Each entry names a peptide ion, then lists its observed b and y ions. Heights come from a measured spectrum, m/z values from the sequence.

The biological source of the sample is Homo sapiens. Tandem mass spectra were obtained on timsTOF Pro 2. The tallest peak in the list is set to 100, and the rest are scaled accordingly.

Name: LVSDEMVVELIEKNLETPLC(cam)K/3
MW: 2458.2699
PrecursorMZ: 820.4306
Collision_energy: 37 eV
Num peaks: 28
213.16 22 b2
300.19 21 b3
517.28 66 y4
544.26 6 b5
616.32 28 y10^2
618.33 33 y5
672.86 24 y11^2
675.30 16 b6
729.41 37 y12^2
747.37 15 y6
793.93 28 y13^2
800.42 28 b14^2
843.46 22 y14^2
856.96 9 b15^2
860.45 21 y7
892.99 17 y15^2
958.52 29 y16^2
974.50 23 y8
1023.04 20 y17^2
1080.55 36 y18^2
1102.59 6 y9
1115.57 21 b10
1124.07 100 y19^2
1173.60 31 y20^2
1228.65 6 b11
1231.64 18 y10
1344.72 6 y11
1586.85 13 y13

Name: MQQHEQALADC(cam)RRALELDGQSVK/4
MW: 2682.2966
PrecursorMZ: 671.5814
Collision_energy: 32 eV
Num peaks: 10
388.16 50 b3
608.34 12 y11^2
654.27 74 b5
746.40 52 y7
766.40 100 y13^2
853.36 40 b7
966.45 29 b8
1080.05 76 y19^2
1152.51 59 b10
1219.57 53 b21^2

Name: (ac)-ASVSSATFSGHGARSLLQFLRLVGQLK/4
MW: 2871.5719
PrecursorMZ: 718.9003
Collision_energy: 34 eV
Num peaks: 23
201.09 72 b2
260.20 69 y2
300.16 6 b3
387.19 36 b4
445.28 12 y4
545.26 57 b6
601.37 67 y10^2
646.30 50 b7
657.92 71 y11^2
757.97 54 y13^2
813.53 45 y7
836.03 49 y14^2
900.05 34 y16^2
968.58 60 y17^2
997.09 73 y18^2
1040.61 51 y19^2
1073.68 32 y9
1114.14 76 y20^2
1164.67 57 y21^2
1200.19 100 y22^2
1201.74 27 y10
1214.66 67 b23^2
1287.22 36 y24^2

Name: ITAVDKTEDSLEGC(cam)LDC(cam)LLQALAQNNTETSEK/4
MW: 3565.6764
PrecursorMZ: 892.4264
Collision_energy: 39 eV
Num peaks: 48
276.16 16 y2
363.19 32 y3
385.24 9 b4
464.24 29 y4
500.27 24 b5
525.74 38 y9^2
530.76 30 b10^2
561.26 100 y10^2
587.30 31 b11^2
593.28 43 y5
617.80 29 y11^2
628.37 13 b6
651.82 29 b12^2
653.32 47 y12^2
680.34 27 b13^2
694.33 30 y6
717.35 35 y13^2
729.41 32 b7
760.35 41 b14^2
773.89 33 y14^2
808.37 23 y7
830.43 42 y15^2
858.46 3 b8
874.41 23 b16^2
910.45 19 y16^2
922.41 65 y8
954.42 49 b17^2
967.96 40 y17^2
973.48 19 b9
1010.96 16 b18^2
1050.47 28 y9
1060.52 15 b10
1104.52 22 y19^2
1121.51 46 y10
1131.54 23 b20^2
1133.03 27 y20^2
1167.05 30 b21^2
1173.60 29 b11
1223.60 23 b22^2
1234.59 34 y11
1254.09 31 y22^2
1297.61 13 y23^2
1302.64 17 b12
1305.63 35 y12
1359.66 11 b13
1433.69 18 y13
1546.77 4 y14
1632.78 14 b15

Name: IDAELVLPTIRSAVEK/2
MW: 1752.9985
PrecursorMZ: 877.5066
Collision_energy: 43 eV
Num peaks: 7
300.16 41 b3
429.20 100 b4
542.28 52 b5
903.53 46 y8
1000.58 47 y9
1113.66 18 y10
1212.73 35 y11

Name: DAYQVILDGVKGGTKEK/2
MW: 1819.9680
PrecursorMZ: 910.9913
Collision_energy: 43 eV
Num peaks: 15
350.13 49 b3
478.19 38 b4
577.26 100 b5
619.34 27 y6
690.35 36 b6
747.44 35 y7
803.43 36 b7
846.50 13 y8
903.53 48 y9
918.46 30 b8
1018.55 23 y10
1074.55 33 b10
1131.64 29 y11
1244.72 26 y12
1343.79 30 y13

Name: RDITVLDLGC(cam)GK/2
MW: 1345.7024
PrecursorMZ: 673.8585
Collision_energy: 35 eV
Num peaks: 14
364.16 43 y3
421.19 53 y4
486.27 33 b4
534.27 51 y5
585.34 56 b5
649.30 52 y6
698.42 40 b6
762.38 20 y7
813.45 100 b7
861.45 37 y8
926.53 49 b8
983.55 42 b9
1143.58 14 b10
1200.60 17 b11

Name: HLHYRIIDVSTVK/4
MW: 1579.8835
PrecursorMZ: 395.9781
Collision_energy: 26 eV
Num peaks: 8
246.18 83 y2
267.17 12 y5^2
347.23 73 y3
354.19 76 b5^2
381.22 50 y7^2
524.79 100 b8^2
533.33 62 y5
707.37 95 b5

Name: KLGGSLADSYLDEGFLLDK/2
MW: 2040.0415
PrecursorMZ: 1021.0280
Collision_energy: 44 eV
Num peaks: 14
375.22 100 y3
556.35 31 b6
635.38 32 y5
742.41 51 b8
821.44 52 y7
936.47 44 y8
1049.55 55 y9
1105.59 11 b11
1220.62 62 b12
1299.65 29 y11
1414.67 27 y12
1485.71 23 y13
1553.75 27 b15
1598.79 35 y14

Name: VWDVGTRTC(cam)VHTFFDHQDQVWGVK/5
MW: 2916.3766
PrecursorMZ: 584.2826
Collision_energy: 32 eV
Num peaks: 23
286.15 67 b2
303.20 68 y3
480.25 47 y8^2
489.28 100 y4
500.25 47 b4
548.78 95 y9^2
588.35 22 y5
656.32 31 b11^2
679.83 49 y11^2
716.41 36 y6
753.36 53 y12^2
780.37 64 b13^2
803.89 37 y13^2
814.42 31 b7
831.44 30 y7
872.42 21 y14^2
911.42 27 b15^2
959.49 52 y8
1075.50 23 b9
1096.55 38 y9
1101.49 37 b18^2
1165.52 33 b19^2
1211.58 34 y10

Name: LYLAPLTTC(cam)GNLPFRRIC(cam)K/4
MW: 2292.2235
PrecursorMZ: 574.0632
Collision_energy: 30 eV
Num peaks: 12
277.15 53 b2
390.24 56 b3
558.33 45 b5
576.33 100 y4
602.34 69 y9^2
630.85 51 y10^2
710.87 94 y11^2
761.39 81 y12^2
811.92 64 y13^2
868.46 57 y14^2
916.98 57 y15^2
952.50 48 y16^2